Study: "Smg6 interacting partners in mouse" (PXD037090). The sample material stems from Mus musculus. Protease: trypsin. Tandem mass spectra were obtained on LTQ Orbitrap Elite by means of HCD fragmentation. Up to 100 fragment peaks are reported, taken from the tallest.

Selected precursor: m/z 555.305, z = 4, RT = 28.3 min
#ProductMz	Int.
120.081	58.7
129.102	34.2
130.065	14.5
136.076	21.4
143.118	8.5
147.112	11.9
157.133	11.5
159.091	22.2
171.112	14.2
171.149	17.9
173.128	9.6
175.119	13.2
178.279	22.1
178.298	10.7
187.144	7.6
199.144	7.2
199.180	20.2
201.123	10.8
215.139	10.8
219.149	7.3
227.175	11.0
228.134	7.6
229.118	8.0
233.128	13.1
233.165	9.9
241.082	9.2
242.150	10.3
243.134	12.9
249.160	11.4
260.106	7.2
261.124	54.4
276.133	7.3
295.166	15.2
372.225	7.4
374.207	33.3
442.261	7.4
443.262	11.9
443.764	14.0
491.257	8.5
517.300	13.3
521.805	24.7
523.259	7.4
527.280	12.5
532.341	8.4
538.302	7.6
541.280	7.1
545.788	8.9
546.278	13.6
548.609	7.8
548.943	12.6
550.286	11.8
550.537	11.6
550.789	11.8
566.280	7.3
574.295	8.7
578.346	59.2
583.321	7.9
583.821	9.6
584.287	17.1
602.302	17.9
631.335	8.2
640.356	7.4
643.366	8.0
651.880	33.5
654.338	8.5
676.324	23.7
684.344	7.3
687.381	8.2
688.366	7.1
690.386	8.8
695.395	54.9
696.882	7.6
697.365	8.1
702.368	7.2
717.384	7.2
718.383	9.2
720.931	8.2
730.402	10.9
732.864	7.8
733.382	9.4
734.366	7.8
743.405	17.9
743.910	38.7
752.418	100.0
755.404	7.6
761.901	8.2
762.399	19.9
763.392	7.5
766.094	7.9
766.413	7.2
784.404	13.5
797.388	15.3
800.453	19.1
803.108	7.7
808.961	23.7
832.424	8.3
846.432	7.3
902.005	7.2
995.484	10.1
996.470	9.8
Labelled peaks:
mz,ion
120.081,imm(F)
129.102,y1-18
143.118,a2
147.112,y1
159.091,imm(W)
171.112,b2
242.150,b3
372.225,y3
521.805,y9^2
578.346,y10^2
584.287,b6-18
643.366,y11-17^2
651.880,y11^2
695.395,y12^2
697.365,b7-18
702.368,y19^3
743.405,y13-18^2
743.910,y13-17^2
752.418,y13^2
800.453,y14-17^2
808.961,y14^2
902.005,y15^2
Candidate sequences:
  LGASSWLNSFLELSGRKPQK (confidence 99%)
Modified residues: none
Elemental formula: C100H160N28O29
Theoretical neutral mass: 2217.1906 Da
Explained intensity: 40%
Cleavages seen: 12 of 19
Residues whose order the peaks leave open: E12-K17, P18-Q19